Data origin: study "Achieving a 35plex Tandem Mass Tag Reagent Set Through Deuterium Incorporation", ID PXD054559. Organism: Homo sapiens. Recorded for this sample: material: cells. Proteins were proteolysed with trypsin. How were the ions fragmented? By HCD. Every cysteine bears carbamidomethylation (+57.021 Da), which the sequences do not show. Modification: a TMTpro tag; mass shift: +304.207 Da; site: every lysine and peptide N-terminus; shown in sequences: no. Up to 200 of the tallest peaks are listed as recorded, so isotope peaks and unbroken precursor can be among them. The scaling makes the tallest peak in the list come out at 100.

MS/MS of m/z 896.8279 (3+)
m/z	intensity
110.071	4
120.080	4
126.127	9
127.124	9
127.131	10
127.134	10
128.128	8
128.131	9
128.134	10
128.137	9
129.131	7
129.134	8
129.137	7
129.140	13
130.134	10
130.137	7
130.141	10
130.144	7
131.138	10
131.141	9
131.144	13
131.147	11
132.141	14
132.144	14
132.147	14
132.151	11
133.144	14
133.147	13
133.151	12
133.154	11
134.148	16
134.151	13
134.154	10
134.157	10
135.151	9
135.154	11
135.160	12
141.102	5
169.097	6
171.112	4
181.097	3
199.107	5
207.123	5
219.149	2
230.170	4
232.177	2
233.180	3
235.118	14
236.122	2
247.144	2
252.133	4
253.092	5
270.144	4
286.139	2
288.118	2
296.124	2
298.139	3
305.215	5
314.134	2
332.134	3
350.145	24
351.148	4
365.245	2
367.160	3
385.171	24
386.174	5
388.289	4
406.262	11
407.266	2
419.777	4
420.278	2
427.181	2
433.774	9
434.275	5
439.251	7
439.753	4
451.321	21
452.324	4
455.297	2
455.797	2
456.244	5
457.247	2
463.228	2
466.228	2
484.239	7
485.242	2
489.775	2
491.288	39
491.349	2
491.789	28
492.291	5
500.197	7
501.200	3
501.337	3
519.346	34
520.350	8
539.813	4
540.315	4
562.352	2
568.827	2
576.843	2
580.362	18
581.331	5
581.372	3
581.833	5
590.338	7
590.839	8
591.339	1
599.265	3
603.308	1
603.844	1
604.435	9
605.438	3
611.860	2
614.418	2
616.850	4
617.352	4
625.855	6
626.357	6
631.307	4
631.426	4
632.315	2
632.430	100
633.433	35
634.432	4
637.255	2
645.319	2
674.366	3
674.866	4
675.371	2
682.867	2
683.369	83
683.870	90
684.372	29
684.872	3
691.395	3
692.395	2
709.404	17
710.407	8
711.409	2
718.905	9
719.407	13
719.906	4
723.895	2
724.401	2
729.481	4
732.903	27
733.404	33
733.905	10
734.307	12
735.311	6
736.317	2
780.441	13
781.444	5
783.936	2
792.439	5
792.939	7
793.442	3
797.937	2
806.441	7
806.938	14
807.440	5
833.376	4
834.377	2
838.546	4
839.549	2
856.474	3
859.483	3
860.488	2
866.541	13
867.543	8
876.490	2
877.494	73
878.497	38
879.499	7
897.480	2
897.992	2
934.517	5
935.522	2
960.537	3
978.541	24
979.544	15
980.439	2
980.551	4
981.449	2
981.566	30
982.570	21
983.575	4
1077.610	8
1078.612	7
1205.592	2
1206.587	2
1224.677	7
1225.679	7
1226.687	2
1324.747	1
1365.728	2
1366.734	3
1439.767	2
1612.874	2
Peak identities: 110.071 is immonium H, 120.080 is immonium F, 126.127 is reporter, 127.124 is reporter, 127.131 is reporter, 127.134 is reporter, 128.128 is reporter, 128.131 is reporter, 128.134 is reporter, 128.137 is reporter, 129.131 is reporter, 129.134 is reporter, 129.137 is reporter, 129.140 is reporter, 130.134 is reporter, 130.137 is reporter, 130.141 is reporter, 130.144 is reporter, 131.138 is reporter, 131.141 is reporter, 131.144 is reporter, 131.147 is reporter, 132.141 is reporter, 132.144 is reporter, 132.147 is reporter, 132.151 is reporter, 133.144 is reporter, 133.147 is reporter, 133.151 is reporter, 133.154 is reporter, 134.148 is reporter, 134.151 is reporter, 134.154 is reporter, 134.157 is reporter, 135.151 is reporter, 135.154 is reporter, 135.160 is reporter, 141.102 is int. PA-28, 169.097 is int. PA, 171.112 is int. PT-28, 181.097 is int. PT-18, 199.107 is int. PT, 207.123 is int. PH-28, 219.149 is int. VF-28, 235.118 is int. PH, 236.122 is int. PH isotope, 247.144 is int. VF, 252.133 is int. PTA-18, 253.092 is int. HD, 270.144 is int. PTA, 286.139 is int. ADV, 288.118 is int. TAD, 296.124 is int. DPT-18, 298.139 is int. PAE, 305.215 is cleaved tag, 314.134 is int. DPT, 350.145 is int. PHD, 351.148 is int. PHD isotope, 385.171 is int. DPTA, 386.174 is int. DPTA isotope, 406.262 is b1, 407.266 is b1 isotope, 427.181 is int. PAEE, 433.774 is b5^2+, 434.275 is b5^2+ isotope, 439.251 is y5^2+, 439.753 is y5^2+ isotope, 451.321 is y1, 452.324 is y1 isotope, 463.228 is int. LPHD, 484.239 is int. PTADV, 485.242 is int. PTADV isotope, 489.775 is y6^2+, 491.288 is b6^2+, 491.349 is a2, 491.789 is b6^2+ isotope, 492.291 is b6^2+ 2nd isotope, 501.337 is b2-18, 519.346 is b2, 520.350 is b2 isotope, 539.813 is b7^2+, 540.315 is b7^2+ isotope, 562.352 is y2-18, 580.362 is y2, 581.331 is b8-18^2+, 581.833 is b8-18^2+ isotope, 590.338 is b8^2+, 590.839 is b8^2+ isotope, 591.339 is b8^2+ 2nd isotope, 604.435 is a3, 605.438 is a3 isotope, 614.418 is b3-18, 616.850 is b9-18^2+, 617.352 is b9-18^2+ isotope, 625.855 is b9^2+, 626.357 is b9^2+ isotope, 631.307 is int. PTADVF, 632.315 is int. PTADVF isotope, 632.430 is b3, 633.433 is b3 isotope, 634.432 is b3 2nd isotope, 674.366 is b10-18^2+, 674.866 is b10-18^2+ isotope, 675.371 is b10-18^2+ 2nd isotope, 683.369 is b10^2+, 683.870 is b10^2+ isotope, 684.372 is b10^2+ 2nd isotope, 684.872 is b10^2+ 3rd isotope, 691.395 is y3-18, 692.395 is y3-18 isotope, 709.404 is y3, 710.407 is y3 isotope, 711.409 is y3 2nd isotope, 723.895 is b11-18^2+, 724.401 is b11-18^2+ isotope, 729.481 is b4, 732.903 is b11^2+, 733.404 is b11^2+ isotope, 733.905 is b11^2+ 2nd isotope, 780.441 is y4, 781.444 is y4 isotope, 806.441 is b12^2+, 806.938 is b12^2+ isotope, 807.440 is b12^2+ 2nd isotope, 838.546 is a5, 839.549 is a5 isotope, 859.483 is y5-18, 860.488 is y5-18 isotope, 866.541 is b5, 867.543 is b5 isotope, 877.494 is y5, 878.497 is y5 isotope, 879.499 is y5 2nd isotope, 960.537 is y6-18, 978.541 is y6, 979.544 is y6 isotope, 980.551 is y6 2nd isotope, 981.566 is b6, 982.570 is b6 isotope, 983.575 is b6 2nd isotope, 1077.610 is y7, 1078.612 is y7 isotope, 1224.677 is y8, 1225.679 is y8 isotope, 1226.687 is y8 2nd isotope, 1365.728 is b10, 1366.734 is b10 isotope
Peptide matches:
* TLLPHDPTADVFVTPAEEK, firm, 99%
Calculated monoisotopic mass: 2687.4667 Da | Precursor mass error: -1.8 ppm | Cleavages seen: 18 of 18 | Protein's organism: Homo sapiens | Precursor neutral mass: 2687.462 Da